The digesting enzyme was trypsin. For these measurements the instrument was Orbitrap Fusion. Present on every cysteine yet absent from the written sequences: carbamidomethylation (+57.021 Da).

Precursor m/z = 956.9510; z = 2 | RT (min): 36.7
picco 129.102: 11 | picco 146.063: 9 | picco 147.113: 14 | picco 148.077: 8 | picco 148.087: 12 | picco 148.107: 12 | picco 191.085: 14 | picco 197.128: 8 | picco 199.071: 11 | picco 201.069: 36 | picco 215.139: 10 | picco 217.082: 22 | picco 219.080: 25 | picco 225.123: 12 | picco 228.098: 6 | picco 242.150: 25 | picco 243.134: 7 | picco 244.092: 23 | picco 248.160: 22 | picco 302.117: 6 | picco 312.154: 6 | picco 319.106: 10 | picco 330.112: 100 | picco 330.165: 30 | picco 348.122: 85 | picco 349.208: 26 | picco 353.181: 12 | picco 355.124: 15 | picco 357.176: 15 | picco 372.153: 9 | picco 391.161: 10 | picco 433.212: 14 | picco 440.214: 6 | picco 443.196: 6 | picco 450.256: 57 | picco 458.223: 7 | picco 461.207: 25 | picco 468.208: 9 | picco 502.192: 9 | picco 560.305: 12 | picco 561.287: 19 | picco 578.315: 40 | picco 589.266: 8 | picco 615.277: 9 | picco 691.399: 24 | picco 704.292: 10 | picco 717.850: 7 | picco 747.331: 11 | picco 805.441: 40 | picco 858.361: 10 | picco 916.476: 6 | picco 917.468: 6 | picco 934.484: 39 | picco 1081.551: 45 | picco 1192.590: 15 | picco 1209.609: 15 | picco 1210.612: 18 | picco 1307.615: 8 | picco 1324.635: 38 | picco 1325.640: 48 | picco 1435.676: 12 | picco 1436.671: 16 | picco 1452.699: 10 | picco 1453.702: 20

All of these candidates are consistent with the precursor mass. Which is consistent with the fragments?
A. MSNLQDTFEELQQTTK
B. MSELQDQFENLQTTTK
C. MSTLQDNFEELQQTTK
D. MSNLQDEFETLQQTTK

Which one? B, MSELQDQFENLQTTTK. Matched b and y ions stand at 4 for A, 17 for B, 5 for C and 4 for D.

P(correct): 99%
Peaks accounted for:
- 129.102: y1-18
- 147.113: y1
- 191.085: a2
- 199.071: int. SE-18
- 201.069: b2-18
- 215.139: int. EL-28
- 217.082: int. SE
- 219.080: b2
- 225.123: int. EL-18
- 242.150: int. LQ
- 243.134: int. EL
- 244.092: int. QD
- 248.160: y2
- 312.154: int. SEL-18
- 330.112: b3-18
- 330.165: int. SEL
- 348.122: b3
- 349.208: y3
- 357.176: int. LQD
- 372.153: int. QDQ
- 391.161: int. DQF
- 433.212: a4
- 443.196: b4-18
- 450.256: y4
- 458.223: int. SELQ
- 461.207: b4
- 560.305: y5-18
- 561.287: y5-17
- 578.315: y5
- 589.266: b5
- 691.399: y6
- 704.292: b6
- 717.850: y12-18^2+
- 805.441: y7
- 916.476: y8-18
- 934.484: y8
- 1081.551: y9
- 1192.590: y10-17
- 1209.609: y10
- 1210.612: y10 isotope
- 1307.615: y11-17
- 1324.635: y11
- 1325.640: y11 isotope
- 1435.676: y12-17
- 1436.671: y12-17 isotope
- 1452.699: y12